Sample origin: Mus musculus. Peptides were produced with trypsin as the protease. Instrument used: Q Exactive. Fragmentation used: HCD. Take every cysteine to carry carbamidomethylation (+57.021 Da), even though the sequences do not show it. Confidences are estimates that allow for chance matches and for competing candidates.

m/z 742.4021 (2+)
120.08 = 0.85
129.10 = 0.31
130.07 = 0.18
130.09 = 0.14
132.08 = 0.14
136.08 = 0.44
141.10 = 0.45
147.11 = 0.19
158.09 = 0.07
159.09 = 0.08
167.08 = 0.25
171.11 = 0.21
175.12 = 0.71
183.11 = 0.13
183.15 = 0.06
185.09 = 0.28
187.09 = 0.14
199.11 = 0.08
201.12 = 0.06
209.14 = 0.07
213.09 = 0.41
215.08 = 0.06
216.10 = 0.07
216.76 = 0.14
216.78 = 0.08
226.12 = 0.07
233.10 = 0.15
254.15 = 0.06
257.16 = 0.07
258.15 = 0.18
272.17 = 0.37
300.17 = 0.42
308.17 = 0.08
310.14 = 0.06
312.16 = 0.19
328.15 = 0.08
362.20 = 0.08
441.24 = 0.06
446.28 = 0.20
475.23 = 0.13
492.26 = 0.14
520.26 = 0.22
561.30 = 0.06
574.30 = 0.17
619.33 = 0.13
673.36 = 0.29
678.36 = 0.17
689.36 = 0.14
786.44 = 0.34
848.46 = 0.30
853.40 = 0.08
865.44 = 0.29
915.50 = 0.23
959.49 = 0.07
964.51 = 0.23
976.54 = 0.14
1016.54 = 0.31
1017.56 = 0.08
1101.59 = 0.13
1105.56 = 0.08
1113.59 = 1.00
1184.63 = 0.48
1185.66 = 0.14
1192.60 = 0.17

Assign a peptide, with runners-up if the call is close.
1. LWAPTELVVNGER	confident

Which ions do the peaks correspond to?
m/z 1113.59: y10
m/z 175.12: y1
m/z 1184.63: y11
m/z 300.17: b2
m/z 272.17: a2
m/z 786.44: y7
m/z 1016.54: y9
m/z 673.36: y6
m/z 915.50: y8
m/z 574.30: y5
m/z 475.23: y4
m/z 328.15: internal-PTE
m/z 159.09: imm(W)
m/z 158.09: y1-NH3
m/z 441.24: internal-PTEL
m/z 310.14: internal-PTE-H2O